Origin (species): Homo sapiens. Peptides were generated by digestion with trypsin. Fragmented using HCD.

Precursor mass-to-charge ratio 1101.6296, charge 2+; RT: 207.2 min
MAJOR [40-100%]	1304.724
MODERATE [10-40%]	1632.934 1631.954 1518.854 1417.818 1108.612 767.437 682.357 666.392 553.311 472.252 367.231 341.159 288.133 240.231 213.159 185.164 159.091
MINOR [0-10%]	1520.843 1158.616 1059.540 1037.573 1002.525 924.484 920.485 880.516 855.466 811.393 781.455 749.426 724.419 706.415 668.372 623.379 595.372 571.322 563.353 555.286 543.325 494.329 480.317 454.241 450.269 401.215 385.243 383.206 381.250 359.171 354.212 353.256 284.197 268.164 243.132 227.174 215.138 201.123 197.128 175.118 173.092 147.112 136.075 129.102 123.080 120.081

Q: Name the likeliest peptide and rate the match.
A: LVATWLTLPVALLETMFGVK (99%)

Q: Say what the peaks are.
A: immonium F at 120.081 | y1-H2O at 129.102 | y1 at 147.112 | immonium W at 159.091 | AT internal at 173.092 | a2 at 185.164 | PV internal at 197.128 | b2 at 213.159 | LT internal at 215.138 | LL internal at 227.174 | LE internal at 243.132 | PVA internal at 268.164 | b3 at 284.197 | TW internal at 288.133 | ATW-H2O internal at 341.159 | ATW internal at 359.171 | b4-H2O at 367.231 | LPVA internal at 381.250 | TWL-H2O internal at 383.206 | b4 at 385.243 | TWL internal at 401.215 | y4 at 450.269 | ATWL internal at 472.252 | PVALL internal at 494.329 | a5 at 543.325 | b5-H2O at 553.311 | b5 at 571.322 | PVALLE internal at 623.379 | b6-H2O at 666.392 | y6 at 682.357 | b7-H2O at 767.437 | y7 at 811.393 | y8 at 924.484 | y9 at 1037.573 | y10 at 1108.612 | y12 at 1304.724 | y13 at 1417.818 | y14 at 1518.854